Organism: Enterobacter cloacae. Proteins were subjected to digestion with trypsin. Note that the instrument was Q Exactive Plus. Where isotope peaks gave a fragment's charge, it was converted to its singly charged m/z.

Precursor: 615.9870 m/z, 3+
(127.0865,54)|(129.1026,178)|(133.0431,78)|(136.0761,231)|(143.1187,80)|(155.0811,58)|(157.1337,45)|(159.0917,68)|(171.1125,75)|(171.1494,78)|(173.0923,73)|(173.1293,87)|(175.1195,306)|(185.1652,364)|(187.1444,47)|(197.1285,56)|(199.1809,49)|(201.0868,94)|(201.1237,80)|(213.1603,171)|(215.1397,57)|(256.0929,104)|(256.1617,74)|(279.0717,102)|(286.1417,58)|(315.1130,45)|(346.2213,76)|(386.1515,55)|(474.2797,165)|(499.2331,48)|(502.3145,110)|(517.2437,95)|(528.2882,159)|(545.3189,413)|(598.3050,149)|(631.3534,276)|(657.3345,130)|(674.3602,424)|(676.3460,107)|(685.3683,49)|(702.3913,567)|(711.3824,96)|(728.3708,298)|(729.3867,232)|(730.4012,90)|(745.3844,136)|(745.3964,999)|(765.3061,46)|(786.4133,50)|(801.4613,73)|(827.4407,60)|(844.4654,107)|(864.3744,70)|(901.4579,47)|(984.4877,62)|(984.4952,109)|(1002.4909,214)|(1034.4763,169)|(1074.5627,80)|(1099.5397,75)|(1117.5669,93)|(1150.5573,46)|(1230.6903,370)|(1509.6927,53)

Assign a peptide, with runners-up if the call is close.
  VLC(+57.02)ATALGDTVAEAQK(+43.01)R (prob. 90%)

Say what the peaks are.
  745.3964 y(6)
  674.3602 y(5)
  545.3189 y(4)
  185.1652 a(2)
  175.1195 y(1)
  728.3708 y(6)-NH3
  729.3867 b(7)
  1002.4909 b(10)
  213.1603 b(2)
  474.2797 y(3)
  528.2882 y(4)-NH3
  598.3050 b(6)-H2O
  657.3345 y(5)-NH3
  844.4654 y(7)
  711.3824 b(7)-H2O
  201.0868 internal AE
  1117.5669 y(10)
  730.4012 b(7) M+1
  173.1293 internal TV-CO
  143.1187 internal LG-CO
  201.1237 internal TV
  133.0431 C(cam) immonium
  346.2213 y(2)
  1099.5397 y(10)-H2O
  171.1125 internal LG
  173.0923 internal AT
  984.4877 b(10)-H2O
  827.4407 y(7)-NH3
  286.1417 internal LGD
  155.0811 internal AT-H2O
  786.4133 b(8)
  901.4579 b(9)